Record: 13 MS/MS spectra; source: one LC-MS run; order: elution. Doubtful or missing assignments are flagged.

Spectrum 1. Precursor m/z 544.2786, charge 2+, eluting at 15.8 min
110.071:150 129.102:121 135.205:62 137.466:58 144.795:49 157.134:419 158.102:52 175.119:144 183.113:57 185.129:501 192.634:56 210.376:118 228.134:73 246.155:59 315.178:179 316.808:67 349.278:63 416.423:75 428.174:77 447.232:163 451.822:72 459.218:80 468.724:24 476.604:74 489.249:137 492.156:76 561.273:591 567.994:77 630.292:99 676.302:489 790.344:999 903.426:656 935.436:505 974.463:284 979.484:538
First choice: IALNN[+0.9840]NANSR - probable, 95%
PTMs: deamidation on N5
Chemical formula: C43H74N16O17
Calculated mass: 1086.5418 Da
Precursor mass error: +0.8 ppm
Protein's organism: Apis mellifera
Annotation: a_2 157.13, y_1 175.12, b_2 185.13, int. LN 228.13, y_4 447.23, y_5 561.27, y_6 676.30, y_7 790.34, y_8 903.43, y_9 974.46

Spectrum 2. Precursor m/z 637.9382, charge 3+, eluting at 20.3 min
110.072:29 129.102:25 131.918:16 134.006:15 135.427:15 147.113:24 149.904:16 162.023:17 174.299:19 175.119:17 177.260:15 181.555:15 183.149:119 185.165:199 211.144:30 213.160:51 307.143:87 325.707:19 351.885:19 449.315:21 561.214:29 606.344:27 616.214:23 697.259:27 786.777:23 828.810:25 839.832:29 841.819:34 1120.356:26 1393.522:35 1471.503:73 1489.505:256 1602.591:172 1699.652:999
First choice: IVPIEEHTQC[+57.0215]TC[+57.0215]DC[+57.0215]K plus a sodium ion in place of a proton (+21.982 Da), site not determined - possible, 40%
Annotation: imm(H) 110.07, y_1-H2O 129.10, y_1 147.11, int. PI-CO 183.15, a_2 185.17, int. PI 211.14, b_2 213.16, y_2 307.14, y_9++ 616.21, y_13-NH3++ 841.82, y_11-H2O 1471.50, y_11 1489.51, y_12 1602.59, y_13 1699.65

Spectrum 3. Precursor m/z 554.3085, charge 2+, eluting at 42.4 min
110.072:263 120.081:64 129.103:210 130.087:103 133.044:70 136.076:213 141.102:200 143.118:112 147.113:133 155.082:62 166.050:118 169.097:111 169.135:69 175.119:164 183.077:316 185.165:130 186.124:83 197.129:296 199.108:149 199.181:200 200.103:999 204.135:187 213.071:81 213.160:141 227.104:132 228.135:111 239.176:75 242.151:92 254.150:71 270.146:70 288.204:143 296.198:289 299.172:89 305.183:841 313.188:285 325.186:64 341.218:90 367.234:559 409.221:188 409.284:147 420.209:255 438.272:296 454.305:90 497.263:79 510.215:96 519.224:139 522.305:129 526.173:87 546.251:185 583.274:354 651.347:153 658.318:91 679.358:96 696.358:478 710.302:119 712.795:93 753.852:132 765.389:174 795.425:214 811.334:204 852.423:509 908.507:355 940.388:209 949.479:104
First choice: AQLVLYDTK[+57.0215] - unlikely, 20% / AQLVLYD[+57.0215]TK - unlikely, 15%
The site of the modification is ambiguous.
Annotation (first sequence): imm(Y) 136.08, b_2-NH3 183.08, y_1-H2O 186.12, b_2 200.10, y_1 204.14, y_2 305.18, b_3 313.19, int. QLV 341.22, y_3 420.21, int. QLVL 454.31, y_4 583.27, y_5 696.36, y_6 795.43, y_7 908.51

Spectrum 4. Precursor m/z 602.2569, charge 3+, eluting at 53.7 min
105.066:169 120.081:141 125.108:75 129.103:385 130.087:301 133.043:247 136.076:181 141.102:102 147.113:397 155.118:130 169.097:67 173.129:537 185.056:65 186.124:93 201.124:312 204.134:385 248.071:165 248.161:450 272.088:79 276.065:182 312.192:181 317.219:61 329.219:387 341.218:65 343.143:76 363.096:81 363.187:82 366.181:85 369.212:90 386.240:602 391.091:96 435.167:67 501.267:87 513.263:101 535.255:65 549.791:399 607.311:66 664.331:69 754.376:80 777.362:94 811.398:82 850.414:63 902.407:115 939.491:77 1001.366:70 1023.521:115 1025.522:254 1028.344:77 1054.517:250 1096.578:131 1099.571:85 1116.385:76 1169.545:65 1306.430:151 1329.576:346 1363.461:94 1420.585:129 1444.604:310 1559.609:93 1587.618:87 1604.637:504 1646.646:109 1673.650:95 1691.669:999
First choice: LSC[+57.0215]DC[+57.0215]DDKLYDC[+57.0215]LK - likely, 75%
Annotation: y_1-H2O 129.10, y_1-NH3 130.09, imm(C(cam)) 133.04, imm(Y) 136.08, y_1 147.11, a_2 173.13, b_2 201.12, int. SC[+57.0215] 248.07, int. C[+57.0215]D 276.07, b_3-H2O 343.14, int. SC[+57.0215]D 363.10, int. DC[+57.0215]D 391.09, y_4 535.26, y_6 811.40, y_7 939.49, y_8 1054.52, y_9 1169.55, y_10 1329.58, y_11 1444.60, y_12-NH3 1587.62, y_12 1604.64, y_13-H2O 1673.65, y_13 1691.67

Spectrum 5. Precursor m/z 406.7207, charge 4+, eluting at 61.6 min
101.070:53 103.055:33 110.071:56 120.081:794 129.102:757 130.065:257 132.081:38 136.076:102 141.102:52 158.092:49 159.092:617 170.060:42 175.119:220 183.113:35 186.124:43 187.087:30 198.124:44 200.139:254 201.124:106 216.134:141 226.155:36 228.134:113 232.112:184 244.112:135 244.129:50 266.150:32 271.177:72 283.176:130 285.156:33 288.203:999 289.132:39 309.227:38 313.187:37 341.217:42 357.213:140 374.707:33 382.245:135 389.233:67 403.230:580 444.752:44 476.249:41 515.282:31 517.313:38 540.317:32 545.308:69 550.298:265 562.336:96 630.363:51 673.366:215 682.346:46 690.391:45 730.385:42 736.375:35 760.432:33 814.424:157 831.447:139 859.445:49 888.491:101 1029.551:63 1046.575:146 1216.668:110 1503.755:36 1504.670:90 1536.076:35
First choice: SKPK[+57.0215]VYQWFDLR - likely, 70%
Annotation: imm(Q) 101.07, imm(F) 120.08, imm(Y) 136.08, y_1-NH3 158.09, imm(W) 159.09, y_1 175.12, b_2-H2O 198.12, b_2 216.13, int. KP 226.16, y_2-NH3 271.18, int. PK[+57.0215] 283.18, y_2 288.20, b_3 313.19, int. PK[+57.0215]V 382.25, y_3 403.23, b_7++ 444.75, int. PK[+57.0215]VY 545.31, y_4 550.30, int. PK[+57.0215]VYQ 673.37, y_5 736.38, b_6 760.43, int. PK[+57.0215]VYQW 859.45, b_7 888.49

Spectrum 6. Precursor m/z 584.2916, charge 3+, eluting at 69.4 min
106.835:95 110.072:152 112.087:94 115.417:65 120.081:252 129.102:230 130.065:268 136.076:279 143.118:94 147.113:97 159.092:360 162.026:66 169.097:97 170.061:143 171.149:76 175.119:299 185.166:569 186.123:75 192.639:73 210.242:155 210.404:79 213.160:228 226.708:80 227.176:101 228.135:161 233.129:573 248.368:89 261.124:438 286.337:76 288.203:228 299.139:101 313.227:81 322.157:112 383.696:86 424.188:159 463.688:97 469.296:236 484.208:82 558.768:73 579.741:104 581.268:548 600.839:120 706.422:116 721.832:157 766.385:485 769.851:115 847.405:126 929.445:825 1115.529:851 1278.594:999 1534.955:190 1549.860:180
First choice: VLPYYWYK[+57.0215]YQDR - likely, 75%
Annotation: imm(R-NH3) 112.09, imm(Y) 136.08, imm(W) 159.09, y_1 175.12, a_2 185.17, b_2 213.16, int. PY-CO 233.13, int. PY 261.12, y_5++ 383.70, int. PYY 424.19, y_4 581.27, y_5 766.39, y_10++ 769.85, y_6 929.45, y_7 1115.53, y_8 1278.59

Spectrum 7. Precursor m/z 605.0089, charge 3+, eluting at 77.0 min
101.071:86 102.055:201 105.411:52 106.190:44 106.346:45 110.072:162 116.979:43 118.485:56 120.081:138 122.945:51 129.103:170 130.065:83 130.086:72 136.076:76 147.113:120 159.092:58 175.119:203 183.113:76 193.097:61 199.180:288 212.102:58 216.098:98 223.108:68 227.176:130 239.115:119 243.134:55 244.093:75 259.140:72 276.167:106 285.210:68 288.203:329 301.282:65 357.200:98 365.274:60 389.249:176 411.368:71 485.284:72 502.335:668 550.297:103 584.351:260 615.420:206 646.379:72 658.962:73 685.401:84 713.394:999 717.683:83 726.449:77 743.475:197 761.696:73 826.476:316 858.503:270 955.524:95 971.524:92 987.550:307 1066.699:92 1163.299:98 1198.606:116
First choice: [+57.0215]-RLGTVEIEDQIIITR - likely, 65%
Annotation: imm(Q) 101.07, imm(E) 102.06, y_1 175.12, int. II-CO 199.18, int. DQ-CO 216.10, int. II 227.18, int. EI 243.13, int. DQ 244.09, y_2-NH3 259.14, y_2 276.17, b_6++ 357.20, y_3 389.25, b_4 485.28, y_4 502.34, b_5 584.35, y_5 615.42, a_6 685.40, b_6 713.39, y_6-NH3 726.45, y_6 743.48, b_7 826.48, y_7 858.50, b_8 955.52, y_8 987.55, b_10 1198.61

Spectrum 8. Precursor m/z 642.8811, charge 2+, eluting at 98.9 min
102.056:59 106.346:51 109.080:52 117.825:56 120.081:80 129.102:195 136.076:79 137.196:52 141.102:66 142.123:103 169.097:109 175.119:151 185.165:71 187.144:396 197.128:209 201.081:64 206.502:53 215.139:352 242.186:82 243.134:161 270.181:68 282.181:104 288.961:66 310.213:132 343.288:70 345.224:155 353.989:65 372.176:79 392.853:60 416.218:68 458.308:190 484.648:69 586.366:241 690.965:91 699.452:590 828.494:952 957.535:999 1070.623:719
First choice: LTLEELQIGLR - confident, 99%
PTMs: none
Chemical formula: C57H101N15O18
Calculated mass: 1283.7449 Da
Precursor mass error: +2.1 ppm
Protein's organism: Apis mellifera
Annotation: imm(E) 102.06, y_1 175.12, a_2 187.14, b_2-H2O 197.13, b_2 215.14, int. LE 243.13, b_3-H2O 310.21, y_3 345.22, int. LEE 372.18, y_4 458.31, y_5 586.37, y_6 699.45, y_7 828.49, y_8 957.54, y_9 1070.62

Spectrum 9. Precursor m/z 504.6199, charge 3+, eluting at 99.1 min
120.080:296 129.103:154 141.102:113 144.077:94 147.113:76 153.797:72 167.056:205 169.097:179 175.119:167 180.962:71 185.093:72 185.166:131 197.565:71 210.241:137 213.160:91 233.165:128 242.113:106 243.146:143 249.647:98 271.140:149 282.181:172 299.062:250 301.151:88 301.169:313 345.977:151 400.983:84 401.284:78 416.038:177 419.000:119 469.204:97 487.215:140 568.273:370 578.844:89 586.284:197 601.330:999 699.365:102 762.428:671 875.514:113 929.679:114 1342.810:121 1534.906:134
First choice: [+57.0215]-NVDTVLVLPSIER - likely, 70%
Annotation: a_1 144.08, y_1 175.12, a_2 243.15, b_2 271.14, y_5++ 301.17, b_4-H2O 469.20, b_4 487.22, b_5-H2O 568.27, b_5 586.28, y_5 601.33, b_6 699.37

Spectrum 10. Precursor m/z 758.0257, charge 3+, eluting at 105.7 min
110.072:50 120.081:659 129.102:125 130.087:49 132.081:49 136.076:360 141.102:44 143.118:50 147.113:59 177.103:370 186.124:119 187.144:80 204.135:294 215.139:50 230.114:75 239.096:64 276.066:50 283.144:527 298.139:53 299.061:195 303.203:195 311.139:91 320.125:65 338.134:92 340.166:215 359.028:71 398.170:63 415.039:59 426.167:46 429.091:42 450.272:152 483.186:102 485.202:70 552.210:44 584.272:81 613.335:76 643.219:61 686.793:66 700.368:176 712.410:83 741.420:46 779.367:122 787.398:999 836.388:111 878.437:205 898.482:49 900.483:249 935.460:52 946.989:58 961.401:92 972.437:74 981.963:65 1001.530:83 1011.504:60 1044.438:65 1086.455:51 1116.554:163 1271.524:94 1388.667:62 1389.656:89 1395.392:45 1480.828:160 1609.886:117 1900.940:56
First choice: FYD[+57.0215]C[+57.0215]LKNSADTISSYFVGK - possible, 45% / [+57.0215]-FYDC[+57.0215]LKNSADTISSYFVGK - unlikely, 20% / FYDC[+57.0215]LK[+57.0215]NSADTISSYFVGK - unlikely, 5%
The site of the modification is ambiguous.
Annotation (first sequence): imm(F) 120.08, y_1-H2O 129.10, y_1-NH3 130.09, imm(Y) 136.08, y_1 147.11, y_2-H2O 186.12, int. TI-CO 187.14, y_2 204.14, int. TI 215.14, a_2 283.14, y_3 303.20, b_2 311.14, int. SSY-H2O 320.13, int. SSY 338.13, int. SYF 398.17, y_4 450.27, b_3 483.19, int. SSYF 485.20, y_5 613.34, b_4 643.22, b_11++ 686.79, y_6 700.37, y_7 787.40, y_8 900.48, y_9 1001.53, y_10 1116.55, y_13 1388.67

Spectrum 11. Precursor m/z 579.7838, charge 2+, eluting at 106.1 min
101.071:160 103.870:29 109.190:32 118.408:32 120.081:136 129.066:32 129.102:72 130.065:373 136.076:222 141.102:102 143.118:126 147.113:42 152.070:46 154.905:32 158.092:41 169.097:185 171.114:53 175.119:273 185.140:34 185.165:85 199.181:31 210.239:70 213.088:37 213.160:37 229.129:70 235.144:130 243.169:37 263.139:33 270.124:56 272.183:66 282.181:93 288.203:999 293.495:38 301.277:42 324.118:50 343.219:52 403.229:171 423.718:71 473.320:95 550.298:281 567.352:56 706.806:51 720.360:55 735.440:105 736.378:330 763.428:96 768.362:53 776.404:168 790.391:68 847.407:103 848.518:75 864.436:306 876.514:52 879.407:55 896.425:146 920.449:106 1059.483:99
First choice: VYQW[+31.9898]FDLR - likely, 75%
Annotation: imm(Q) 101.07, imm(F) 120.08, imm(Y) 136.08, y_1-NH3 158.09, y_1 175.12, a_2 235.14, b_2 263.14, y_2 288.20, y_3 403.23, y_4 550.30, y_5 768.36, y_6-NH3 879.41, y_6 896.43, y_7 1059.48

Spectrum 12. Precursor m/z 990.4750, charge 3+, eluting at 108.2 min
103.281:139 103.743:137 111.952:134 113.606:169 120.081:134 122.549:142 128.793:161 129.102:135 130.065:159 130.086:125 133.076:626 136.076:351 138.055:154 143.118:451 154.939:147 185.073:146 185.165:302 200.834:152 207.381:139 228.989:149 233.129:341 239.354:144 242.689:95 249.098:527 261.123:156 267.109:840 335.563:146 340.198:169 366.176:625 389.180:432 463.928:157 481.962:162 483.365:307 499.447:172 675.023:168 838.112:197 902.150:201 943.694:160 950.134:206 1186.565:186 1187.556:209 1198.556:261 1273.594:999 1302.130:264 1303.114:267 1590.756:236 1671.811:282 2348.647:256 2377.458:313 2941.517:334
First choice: EHVFNEADLN[+0.9840]KDGLISYEEFLEQTK - unlikely, 25% / EHVFN[+0.9840]EADLNKDGLISYEEFLEQTK - unlikely, 20% / EHVFNEADLNKDGLISYEEFLEQTK via the M+1 peak - unlikely, 15%
The extra dalton could be deamidation or an isotope peak.
Annotation (first sequence): imm(F) 120.08, y_1-H2O 129.10, y_1-NH3 130.09, imm(Y) 136.08, b_2-H2O 249.10, b_2 267.11, b_3 366.18, y_9 1186.57, y_10 1273.59, y_14 1671.81

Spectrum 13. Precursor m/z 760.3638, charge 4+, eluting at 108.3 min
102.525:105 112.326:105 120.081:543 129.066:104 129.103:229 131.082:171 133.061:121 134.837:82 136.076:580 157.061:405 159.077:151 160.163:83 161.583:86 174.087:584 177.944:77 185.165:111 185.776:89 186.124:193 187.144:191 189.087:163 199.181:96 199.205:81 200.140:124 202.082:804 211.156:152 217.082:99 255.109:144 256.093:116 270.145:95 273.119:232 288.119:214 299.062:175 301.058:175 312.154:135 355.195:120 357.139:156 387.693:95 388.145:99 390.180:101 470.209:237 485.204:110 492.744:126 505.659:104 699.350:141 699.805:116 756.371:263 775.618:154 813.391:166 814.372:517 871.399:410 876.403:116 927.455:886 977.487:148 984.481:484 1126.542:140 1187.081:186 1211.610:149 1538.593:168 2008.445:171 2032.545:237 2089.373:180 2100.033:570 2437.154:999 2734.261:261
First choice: NSADTISSYFVGKM[+15.9949]YFNLIDTK[+57.0215]C[+57.0215]YK - unlikely, 25% / NSADTISSYFVGKM[+15.9949]YFNLID[+57.0215]TKC[+57.0215]YK - unlikely, 15%
The site of the modification is ambiguous.
Annotation (first sequence): imm(F) 120.08, y_1-H2O 129.10, int. SA-CO 131.08, imm(Y) 136.08, int. SA 159.08, a_2 174.09, int. GK 186.12, int. DT-CO 189.09, b_2 202.08, int. DT 217.08, b_3-H2O 255.11, b_3-NH3 256.09, b_3 273.12, int. ADT 288.12, b_4 388.15, y_3 470.21, int. SSYF 485.20, y_7++ 492.74, y_5 756.37, y_6 871.40, y_14++ 927.46, y_7 984.48, y_9 1211.61, y_16 2100.03, y_19 2437.15

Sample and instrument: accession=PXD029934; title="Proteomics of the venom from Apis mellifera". Sampled organism(s): Apis mellifera. Proteo-transcriptomic and comparative genomic study of the origin of bee venom genes across hymenopteran genomes. This dataset holds a single shotgun proteomics run of crude honeybee venom used to validate transcriptome-predicted venom proteins. The sample: material: crude venom. enzyme=trypsin. The instrument was Q Exactive HF-X.